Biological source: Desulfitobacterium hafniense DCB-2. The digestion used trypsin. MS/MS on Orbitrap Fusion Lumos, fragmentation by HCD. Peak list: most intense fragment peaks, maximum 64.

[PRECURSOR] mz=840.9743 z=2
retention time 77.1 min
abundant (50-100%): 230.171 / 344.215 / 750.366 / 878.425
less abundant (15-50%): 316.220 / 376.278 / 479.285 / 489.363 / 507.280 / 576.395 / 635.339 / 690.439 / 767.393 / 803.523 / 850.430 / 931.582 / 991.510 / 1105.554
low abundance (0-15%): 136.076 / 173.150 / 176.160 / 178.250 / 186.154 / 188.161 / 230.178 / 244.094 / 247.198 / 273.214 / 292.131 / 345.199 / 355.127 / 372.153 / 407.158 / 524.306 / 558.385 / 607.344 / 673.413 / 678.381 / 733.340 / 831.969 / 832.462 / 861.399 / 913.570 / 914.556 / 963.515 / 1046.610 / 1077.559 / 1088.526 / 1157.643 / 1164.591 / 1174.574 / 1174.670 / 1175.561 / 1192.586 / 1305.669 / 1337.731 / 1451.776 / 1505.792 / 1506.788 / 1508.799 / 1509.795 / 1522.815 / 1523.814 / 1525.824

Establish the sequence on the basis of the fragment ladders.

The neutral mass calculated from the precursor m/z 840.9743 and charge 2+ is 1679.934 Da.

The y series goes from the C-terminus, and its starting value is water plus a proton (19.018):
y1 376.278: +357.260 = K(+229.16)
y2 489.363: +113.085 = L/I
y3 576.395: +87.032 = S
y4 690.439: +114.044 = N
y5 803.523: +113.084 = L/I
y6 931.582: +128.059 = Q
y7 1046.610: +115.028 = D
y8 1174.670: +128.060 = Q
y9 1337.731: +163.061 = Y
Interval from the last y ion to the full peptide (MH+): 343.21 = N with the terminal +229.16

b series, N-terminal end first, starting from the mass of a proton (1.007):
b1 344.215: +343.208 = N with the terminal +229.16
b2 507.280: +163.065 = Y
b3 635.339: +128.059 = Q
b4 750.366: +115.027 = D
b5 878.425: +128.059 = Q
b6 991.510: +113.085 = L/I
b7 1105.554: +114.044 = N
b8 1192.586: +87.032 = S
b9 1305.669: +113.083 = L/I
End of the b ladder to MH+ - H2O: 357.26 = K(+229.16)

[+229.1629]-NYQDQINSLK[+229.1629], calculated mass 1679.925 Da, is the peptide that was matched. The masses do not tell L from I, so that choice is not read from the ladders.

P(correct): 0.99
What each peak is: 136.076 = imm(Y), 230.171 = tag ion, 244.094 = QD internal, 292.131 = YQ internal, 316.220 = a1, 344.215 = b1, 372.153 = QDQ internal, 376.278 = y1, 407.158 = YQD internal, 479.285 = a2, 489.363 = y2, 507.280 = b2, 558.385 = y3-H2O, 576.395 = y3, 607.344 = a3, 635.339 = b3, 673.413 = y4-NH3, 690.439 = y4, 733.340 = b4-NH3, 750.366 = b4, 803.523 = y5, 831.969 = precursor-H2O^2+, 832.462 = precursor-NH3^2+, 850.430 = a5, 861.399 = b5-NH3, 878.425 = b5, 913.570 = y6-H2O, 914.556 = y6-NH3, 931.582 = y6, 963.515 = a6, 991.510 = b6, 1046.610 = y7, 1077.559 = a7, 1088.526 = b7-NH3, 1105.554 = b7, 1157.643 = y8-NH3, 1164.591 = a8, 1174.574 = b8-H2O, 1174.670 = y8, 1175.561 = b8-NH3, 1192.586 = b8, 1305.669 = b9, 1337.731 = y9